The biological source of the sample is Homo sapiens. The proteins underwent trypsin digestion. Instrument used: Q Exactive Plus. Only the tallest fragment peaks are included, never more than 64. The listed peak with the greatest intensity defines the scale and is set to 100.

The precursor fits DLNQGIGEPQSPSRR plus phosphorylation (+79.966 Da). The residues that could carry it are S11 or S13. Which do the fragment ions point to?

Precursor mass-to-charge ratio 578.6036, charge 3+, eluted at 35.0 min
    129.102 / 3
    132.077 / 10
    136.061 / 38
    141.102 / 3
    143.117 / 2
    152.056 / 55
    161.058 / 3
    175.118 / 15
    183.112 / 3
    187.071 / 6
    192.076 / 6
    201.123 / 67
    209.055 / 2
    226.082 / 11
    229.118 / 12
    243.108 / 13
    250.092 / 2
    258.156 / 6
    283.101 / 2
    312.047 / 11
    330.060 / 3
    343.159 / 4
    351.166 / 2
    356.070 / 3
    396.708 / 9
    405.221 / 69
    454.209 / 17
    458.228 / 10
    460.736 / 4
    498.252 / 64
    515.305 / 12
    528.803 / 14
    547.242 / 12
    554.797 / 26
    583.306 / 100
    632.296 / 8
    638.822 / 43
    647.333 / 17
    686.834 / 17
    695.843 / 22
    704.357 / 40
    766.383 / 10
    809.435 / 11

The modification is assigned to S11: DLNQGIGEPQS(+79.97)PSRR. The evidence from y4^2+ at 258.156 and y4 at 515.305 fits S11 and not S13.

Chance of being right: 99%
Ions assigned: {"175.118": "y1", "187.071": "internal GE", "201.123": "a2", "229.118": "b2", "243.108": "internal NQ", "258.156": "y4^2+", "343.159": "b3", "405.221": "y7-H3PO4^2+", "454.209": "y7^2+", "498.252": "y9-H3PO4^2+", "515.305": "y4", "547.242": "y9^2+", "554.797": "y10-H3PO4^2+", "583.306": "y11-H3PO4^2+", "632.296": "y11^2+", "647.333": "y12-H3PO4^2+", "704.357": "y13-H3PO4^2+", "809.435": "y7-H3PO4"}